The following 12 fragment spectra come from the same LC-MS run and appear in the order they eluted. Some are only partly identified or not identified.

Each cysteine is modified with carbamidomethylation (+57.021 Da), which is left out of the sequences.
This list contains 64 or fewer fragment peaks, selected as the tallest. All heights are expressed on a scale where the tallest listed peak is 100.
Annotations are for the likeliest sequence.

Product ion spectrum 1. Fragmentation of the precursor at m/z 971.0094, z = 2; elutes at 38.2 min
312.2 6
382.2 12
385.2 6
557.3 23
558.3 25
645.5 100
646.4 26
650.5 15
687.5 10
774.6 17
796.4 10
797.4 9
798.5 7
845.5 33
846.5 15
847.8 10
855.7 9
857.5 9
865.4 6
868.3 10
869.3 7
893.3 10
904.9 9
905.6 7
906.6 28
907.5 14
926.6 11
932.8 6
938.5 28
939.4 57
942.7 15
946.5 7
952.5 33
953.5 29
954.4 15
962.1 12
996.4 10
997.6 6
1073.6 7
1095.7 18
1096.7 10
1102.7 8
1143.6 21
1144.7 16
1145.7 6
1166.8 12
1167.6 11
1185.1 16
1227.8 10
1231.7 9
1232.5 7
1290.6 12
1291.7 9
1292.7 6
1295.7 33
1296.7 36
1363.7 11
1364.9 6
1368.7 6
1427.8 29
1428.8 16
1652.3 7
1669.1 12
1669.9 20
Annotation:
385.2 y3
645.5 y5
774.6 y6
845.5 y7
1143.6 y10
1290.6 y11
1427.8 y12
650.5 b6
797.4 b7
996.4 b9
1095.7 b10
1166.8 b11
1295.7 b12
926.6 y8-H2O
312.2 b3-NH3
382.2 b4-H2O
646.4 y5 isotope
846.5 y7 isotope
997.6 b9 isotope
1096.7 b10 isotope
1144.7 y10 isotope
1167.6 b11 isotope
1291.7 y11 isotope
1428.8 y12 isotope
Peptide: VQTAIHM(ox)AQVAEPYIPR at M+1, weak, 55%; alternatively VQTAIHM(ox)AQ(deam)VAEPYIPR, weak, 40%
Protein: Uridylate kinase (pyrH, U1FFM1)
Taxon: Cutibacterium granulosum

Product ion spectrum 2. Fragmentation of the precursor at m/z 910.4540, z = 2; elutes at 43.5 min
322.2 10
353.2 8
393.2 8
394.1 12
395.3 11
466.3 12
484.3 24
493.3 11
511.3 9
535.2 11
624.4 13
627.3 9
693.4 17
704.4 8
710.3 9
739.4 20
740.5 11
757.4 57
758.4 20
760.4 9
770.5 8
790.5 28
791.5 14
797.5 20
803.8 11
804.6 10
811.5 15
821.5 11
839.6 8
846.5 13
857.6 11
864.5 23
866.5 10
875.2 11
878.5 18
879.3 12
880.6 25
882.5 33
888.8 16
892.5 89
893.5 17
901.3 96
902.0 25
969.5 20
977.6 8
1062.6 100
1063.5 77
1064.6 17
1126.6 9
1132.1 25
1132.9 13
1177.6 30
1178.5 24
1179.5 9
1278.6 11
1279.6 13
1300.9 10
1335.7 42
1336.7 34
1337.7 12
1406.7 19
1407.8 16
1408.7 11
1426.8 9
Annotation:
393.2 y3
535.2 y5
693.4 y7
821.5 y9
878.5 y10
1062.6 y12
1177.6 y13
1278.6 y14
1335.7 y15
1406.7 y16
760.4 y17^2+
484.3 b5
757.4 b8
1126.6 b13
1426.8 b17
466.3 b5-H2O
624.4 b7-H2O
739.4 b8-H2O
901.3 precursor-H2O^2+
740.5 b8-H2O isotope
758.4 b8 isotope
879.3 y10 isotope
1063.5 y12 isotope
1178.5 y13 isotope
1336.7 y15 isotope
1407.8 y16 isotope
Peptide: VLSIAGTDPSGGAGTAADMK at M+1, very strong, 99%
Calculated mass: 1817.8829 Da

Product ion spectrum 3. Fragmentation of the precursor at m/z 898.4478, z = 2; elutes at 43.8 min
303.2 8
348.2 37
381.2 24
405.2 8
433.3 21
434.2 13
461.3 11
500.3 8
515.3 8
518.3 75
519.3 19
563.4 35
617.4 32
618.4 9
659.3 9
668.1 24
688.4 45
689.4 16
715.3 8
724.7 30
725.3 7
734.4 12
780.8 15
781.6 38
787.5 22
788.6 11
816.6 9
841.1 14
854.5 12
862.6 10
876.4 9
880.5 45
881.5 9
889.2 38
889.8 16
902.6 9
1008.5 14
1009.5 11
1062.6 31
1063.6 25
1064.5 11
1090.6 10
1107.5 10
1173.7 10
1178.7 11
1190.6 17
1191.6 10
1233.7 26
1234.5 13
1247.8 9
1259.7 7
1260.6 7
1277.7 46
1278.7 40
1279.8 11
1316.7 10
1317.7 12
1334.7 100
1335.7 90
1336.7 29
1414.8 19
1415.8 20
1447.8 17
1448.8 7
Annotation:
381.2 y3
617.4 y5
688.4 y6
787.5 y7
902.6 y8
1062.6 y9
1190.6 y10
1277.7 y11
1334.7 y12
668.1 y12^2+
1447.8 y13
724.7 y13^2+
816.6 y15^2+
348.2 b3
461.3 b4
1008.5 b9
1107.5 b10
1178.7 b11
1414.8 b13
1316.7 y12-H2O
1317.7 y12-NH3
876.4 b8-NH3
1090.6 b10-NH3
433.3 a4
500.3 b5-H2O or y4-H2O
518.3 y4 or b5
889.2 precursor-H2O^2+
618.4 y5 isotope
689.4 y6 isotope
788.6 y7 isotope
1009.5 b9 isotope
1063.6 y9 isotope
1191.6 y10 isotope
1278.7 y11 isotope
1335.7 y12 isotope
1415.8 b13 isotope
1448.8 y13 isotope
Peptide: YALIGSQCDVAVHSFK at M+1, very strong, 99%
Calculated mass: 1793.8771 Da
Protein: Porphobilinogen deaminase (hemC, U1FB91)
Taxon: Cutibacterium granulosum

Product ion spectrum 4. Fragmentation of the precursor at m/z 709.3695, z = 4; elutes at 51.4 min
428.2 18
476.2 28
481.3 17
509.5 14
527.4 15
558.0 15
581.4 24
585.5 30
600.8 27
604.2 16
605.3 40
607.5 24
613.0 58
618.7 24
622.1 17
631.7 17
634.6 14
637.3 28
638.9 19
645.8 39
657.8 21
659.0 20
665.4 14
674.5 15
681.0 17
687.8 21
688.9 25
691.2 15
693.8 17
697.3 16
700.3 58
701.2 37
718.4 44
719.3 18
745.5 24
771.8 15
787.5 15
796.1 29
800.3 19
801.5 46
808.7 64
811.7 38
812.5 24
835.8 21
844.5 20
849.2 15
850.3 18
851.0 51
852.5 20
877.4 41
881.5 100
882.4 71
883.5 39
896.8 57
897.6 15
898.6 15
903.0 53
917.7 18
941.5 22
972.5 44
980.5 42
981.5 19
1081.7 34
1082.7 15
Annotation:
476.2 y4
605.3 y5
718.4 y6
881.5 y7
980.5 y8
1081.7 y9
607.5 b12^2+
808.7 b16^2+
877.4 b17^2+
719.3 y6 isotope
882.4 y7 isotope
981.5 y8 isotope
1082.7 y9 isotope
Peptide: KGVEVVTGGRDDLAAFHTVYLETAER at M+1, very strong, 99%
Calculated mass: 2832.4406 Da

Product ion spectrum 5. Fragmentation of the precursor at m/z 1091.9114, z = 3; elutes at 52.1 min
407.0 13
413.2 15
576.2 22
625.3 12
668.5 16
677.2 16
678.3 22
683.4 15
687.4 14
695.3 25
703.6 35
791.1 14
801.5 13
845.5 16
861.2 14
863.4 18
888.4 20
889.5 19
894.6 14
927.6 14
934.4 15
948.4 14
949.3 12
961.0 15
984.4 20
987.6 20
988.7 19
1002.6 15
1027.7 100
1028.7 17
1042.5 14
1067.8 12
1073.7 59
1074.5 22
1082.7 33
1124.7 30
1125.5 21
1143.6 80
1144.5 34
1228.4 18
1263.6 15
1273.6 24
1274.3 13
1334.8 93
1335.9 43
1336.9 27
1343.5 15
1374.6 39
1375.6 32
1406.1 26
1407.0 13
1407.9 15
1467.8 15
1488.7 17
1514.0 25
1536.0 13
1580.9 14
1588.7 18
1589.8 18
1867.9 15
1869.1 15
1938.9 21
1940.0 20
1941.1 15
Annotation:
687.4 y6
801.5 y7
888.4 y8
987.6 y9
1124.7 y10
1334.8 y12
703.6 y13^2+
1042.5 b10
1467.8 b15
1580.9 b16
791.1 b16^2+
1867.9 b19
934.4 b19^2+
1938.9 b20
1343.5 b27^2+
894.6 y17-H2O^2+
1143.6 b11 or b23^2+
1335.9 y12 isotope
1940.0 b20 isotope
Peptide: REMPNAQGGTTPGGIISAEAPIHVSNVQLVTK at M+1, strong, 90%
Calculated mass: 3271.6983 Da
Protein: Large ribosomal subunit protein uL24 (rplX, U1F7Y2)
Taxon: Cutibacterium granulosum

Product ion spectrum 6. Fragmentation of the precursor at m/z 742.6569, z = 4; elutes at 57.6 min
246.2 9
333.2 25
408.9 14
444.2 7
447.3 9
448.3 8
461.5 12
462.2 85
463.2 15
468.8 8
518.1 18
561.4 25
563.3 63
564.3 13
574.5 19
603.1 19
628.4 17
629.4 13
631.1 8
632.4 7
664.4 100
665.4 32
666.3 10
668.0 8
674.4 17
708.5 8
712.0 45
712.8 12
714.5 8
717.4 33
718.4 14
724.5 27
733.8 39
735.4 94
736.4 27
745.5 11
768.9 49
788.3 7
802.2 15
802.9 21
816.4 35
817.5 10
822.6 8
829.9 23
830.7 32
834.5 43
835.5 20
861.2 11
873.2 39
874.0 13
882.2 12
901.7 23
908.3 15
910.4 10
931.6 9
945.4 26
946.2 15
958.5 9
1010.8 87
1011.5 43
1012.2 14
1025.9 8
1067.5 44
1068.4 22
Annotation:
246.2 y2
333.2 y3
462.2 y4
563.3 y5
664.4 y6
735.4 y7
834.5 y8
745.5 y14^2+
802.9 y15^2+
882.2 y17^2+
910.4 y18^2+
822.6 b8
461.5 b9^2+
518.1 b10^2+
603.1 b12^2+
861.2 b17^2+
945.4 b19^2+
1010.8 b20^2+
674.4 b20^3+
1067.5 b21^2+
712.0 b21^3+
444.2 y4-H2O
717.4 y7-H2O
574.5 b11^2+ or b17^3+
463.2 y4 isotope
564.3 y5 isotope
665.4 y6 isotope
736.4 y7 isotope
835.5 y8 isotope
Peptide: VAERPAVVVLIGGTDDKPAMIVATTESAR at M+1, very strong, 99%
Calculated mass: 2965.5907 Da
Protein: Alanine--tRNA ligase (alaS, U1F2J0)
Taxon: Cutibacterium granulosum

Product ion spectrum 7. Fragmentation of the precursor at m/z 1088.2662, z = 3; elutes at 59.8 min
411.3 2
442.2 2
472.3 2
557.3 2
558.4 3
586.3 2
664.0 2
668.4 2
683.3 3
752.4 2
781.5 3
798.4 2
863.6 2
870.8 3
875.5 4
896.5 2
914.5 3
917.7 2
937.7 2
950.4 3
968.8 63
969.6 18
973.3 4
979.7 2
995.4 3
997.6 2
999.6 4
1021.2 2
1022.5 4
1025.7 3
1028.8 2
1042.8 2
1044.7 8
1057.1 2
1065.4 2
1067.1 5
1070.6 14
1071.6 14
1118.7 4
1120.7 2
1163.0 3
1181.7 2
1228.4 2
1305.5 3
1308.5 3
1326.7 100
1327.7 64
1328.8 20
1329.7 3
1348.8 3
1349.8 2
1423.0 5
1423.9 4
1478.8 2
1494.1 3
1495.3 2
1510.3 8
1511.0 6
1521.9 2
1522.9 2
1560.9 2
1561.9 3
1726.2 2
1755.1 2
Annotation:
586.3 y5
683.3 y6
950.4 y9
1118.7 y11
1326.7 y28^2+
1494.1 y31^2+
668.4 b6
781.5 b7
1521.9 b16
968.8 b30^3+
1522.9 b16 isotope
Peptide: M(ox)KTFSGLGVSAGIGQAPALLVEPAPGLPARDPK at M+1, moderate, 80%; alternatively M(ox)KTFSGLGVSAGIGQ(deam)APALLVEPAPGLPARDPK, very weak, 10%

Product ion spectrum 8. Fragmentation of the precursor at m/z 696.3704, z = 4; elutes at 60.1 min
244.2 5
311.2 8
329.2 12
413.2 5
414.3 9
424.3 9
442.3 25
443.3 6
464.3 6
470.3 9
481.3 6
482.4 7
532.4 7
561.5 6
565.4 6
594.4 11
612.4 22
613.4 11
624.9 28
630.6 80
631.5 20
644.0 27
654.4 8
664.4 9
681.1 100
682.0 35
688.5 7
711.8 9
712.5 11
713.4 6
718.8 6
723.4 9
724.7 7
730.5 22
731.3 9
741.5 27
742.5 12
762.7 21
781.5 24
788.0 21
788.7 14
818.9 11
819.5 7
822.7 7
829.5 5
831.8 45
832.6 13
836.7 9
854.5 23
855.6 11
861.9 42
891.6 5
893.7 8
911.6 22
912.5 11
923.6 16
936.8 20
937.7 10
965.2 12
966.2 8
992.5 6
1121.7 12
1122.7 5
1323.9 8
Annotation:
244.2 y2
829.5 y7
532.4 y9^2+
630.6 y11^2+
681.1 y12^2+
730.5 y13^2+
788.0 y14^2+
831.8 y15^2+
936.8 y17^2+
624.9 y17^3+
965.2 y18^2+
644.0 y18^3+
724.7 y20^3+
781.5 y22^3+
818.9 y23^3+
861.9 y25^3+
329.2 b4
442.3 b5
612.4 b7
741.5 b8
854.5 b9
911.6 b10
1121.7 b12
1323.9 b14
711.8 b15^2+
762.7 b16^2+
311.2 b4-H2O
424.3 b5-H2O
481.3 b6-H2O
594.4 b7-H2O
723.4 b8-H2O
414.3 a5
443.3 b5 isotope
613.4 b7 isotope
742.5 b8 isotope
855.6 b9 isotope
912.5 b10 isotope
1122.7 b12 isotope
Peptide: SLGAIGLEIGPISDVTPVPHN(deam)GCRPPK, strong, 90%
Calculated mass: 2781.4483 Da
Protein: Small ribosomal subunit protein uS11 (rpsK, U1G9K7)
Taxon: Cutibacterium granulosum

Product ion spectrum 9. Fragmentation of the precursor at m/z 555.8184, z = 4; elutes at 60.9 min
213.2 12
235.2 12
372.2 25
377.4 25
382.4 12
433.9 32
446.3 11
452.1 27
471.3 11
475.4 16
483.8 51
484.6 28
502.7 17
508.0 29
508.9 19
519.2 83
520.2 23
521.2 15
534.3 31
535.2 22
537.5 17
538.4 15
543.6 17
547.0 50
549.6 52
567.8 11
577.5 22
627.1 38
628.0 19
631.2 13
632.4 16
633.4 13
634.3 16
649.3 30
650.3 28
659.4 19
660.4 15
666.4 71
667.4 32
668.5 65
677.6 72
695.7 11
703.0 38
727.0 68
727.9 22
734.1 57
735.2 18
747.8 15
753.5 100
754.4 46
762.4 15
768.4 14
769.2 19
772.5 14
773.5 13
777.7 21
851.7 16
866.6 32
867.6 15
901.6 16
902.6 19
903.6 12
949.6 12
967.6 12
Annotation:
372.2 y4
519.2 y5
666.4 y6
753.5 y7
377.4 y7^2+
866.6 y8
433.9 y8^2+
967.6 y9
534.3 y10^2+
471.3 b5
577.5 b11^2+
627.1 b12^2+
677.6 b13^2+
734.1 b14^2+
777.7 b15^2+
949.6 y9-H2O
520.2 y5 isotope
667.4 y6 isotope
754.4 y7 isotope
867.6 y8 isotope
Peptide: KAVGDKVILDNVTLSFFPGAK at M+1, very strong, 98%
Calculated mass: 2218.2362 Da
Protein: Energy-dependent translational throttle protein EttA (ettA, U1F9B2)
Taxon: Cutibacterium granulosum

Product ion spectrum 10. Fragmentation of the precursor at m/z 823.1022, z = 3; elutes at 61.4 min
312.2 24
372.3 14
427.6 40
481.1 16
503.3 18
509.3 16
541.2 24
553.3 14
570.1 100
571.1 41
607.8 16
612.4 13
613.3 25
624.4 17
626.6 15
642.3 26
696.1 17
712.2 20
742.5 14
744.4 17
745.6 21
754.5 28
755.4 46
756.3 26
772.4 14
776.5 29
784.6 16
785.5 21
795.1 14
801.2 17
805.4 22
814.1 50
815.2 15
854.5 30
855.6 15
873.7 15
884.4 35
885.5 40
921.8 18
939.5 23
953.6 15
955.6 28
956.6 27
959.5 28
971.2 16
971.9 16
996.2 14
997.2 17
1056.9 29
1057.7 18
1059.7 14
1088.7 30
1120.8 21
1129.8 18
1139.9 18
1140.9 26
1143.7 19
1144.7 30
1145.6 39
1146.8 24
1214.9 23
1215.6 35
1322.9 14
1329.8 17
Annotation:
312.2 y2
541.2 y4
642.3 y5
755.4 y6
884.4 y7
955.6 y8
607.8 y11^2+
613.3 b7
854.5 b10
427.6 b10^2+
953.6 b11
570.1 b13^2+
626.6 b14^2+
1322.9 b15
756.3 y6 isotope
855.6 b10 isotope
Peptide: RGGSAIAVAAVNAIASTAELTNDHR at M+2, strong, 95%
Calculated mass: 2464.2782 Da
Protein: Precorrin-8X methylmutase (cobH, U1F8L2)
Taxon: Cutibacterium granulosum

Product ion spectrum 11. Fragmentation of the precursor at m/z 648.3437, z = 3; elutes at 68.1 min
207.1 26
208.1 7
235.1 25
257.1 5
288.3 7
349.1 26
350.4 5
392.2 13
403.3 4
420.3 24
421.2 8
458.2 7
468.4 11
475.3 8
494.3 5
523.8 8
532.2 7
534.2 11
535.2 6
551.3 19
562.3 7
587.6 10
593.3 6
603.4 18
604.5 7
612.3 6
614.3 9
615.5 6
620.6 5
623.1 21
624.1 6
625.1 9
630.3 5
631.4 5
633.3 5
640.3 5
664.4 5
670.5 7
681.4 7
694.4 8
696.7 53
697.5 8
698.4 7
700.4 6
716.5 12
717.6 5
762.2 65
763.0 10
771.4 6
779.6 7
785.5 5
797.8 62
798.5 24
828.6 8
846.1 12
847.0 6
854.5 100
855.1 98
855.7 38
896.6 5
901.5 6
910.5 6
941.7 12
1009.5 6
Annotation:
587.6 y10^2+
623.1 y11^2+
696.7 y12^2+
762.2 y13^2+
797.8 y14^2+
854.5 y15^2+
235.1 b2
349.1 b3
420.3 b4
551.3 b5
828.6 y7-H2O
534.2 b5-NH3
207.1 a2
392.2 y10^3+ or a4
421.2 b4 isotope
Peptide: AYNAMFADLVTLESLRK at M+1, strong, 90%
Calculated mass: 1941.0030 Da
Protein: DNA primase (dnaG, U1GNX8)
Taxon: Cutibacterium granulosum

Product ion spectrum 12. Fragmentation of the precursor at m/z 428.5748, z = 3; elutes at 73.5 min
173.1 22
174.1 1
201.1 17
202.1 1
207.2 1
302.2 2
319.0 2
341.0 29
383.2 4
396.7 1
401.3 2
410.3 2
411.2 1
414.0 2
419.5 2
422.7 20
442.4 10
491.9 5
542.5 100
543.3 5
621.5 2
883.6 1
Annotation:
491.9 y10^2+
542.5 y11^2+
201.1 b2
302.2 b3
401.3 b4
173.1 a2
442.4 y9^2+ or b10-H2O^2+
422.7 precursor-H2O^3+
Peptide: TVTVGSSVGLHAR, strong, 90%
Calculated mass: 1282.6993 Da

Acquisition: The sample was sourced from Cutibacterium granulosum DSM 20700. Proteins were subjected to digestion with trypsin. Fragmentation: CID; instrument: Orbitrap Fusion Lumos. MS2 resolution: low (0.5 m/z tolerance).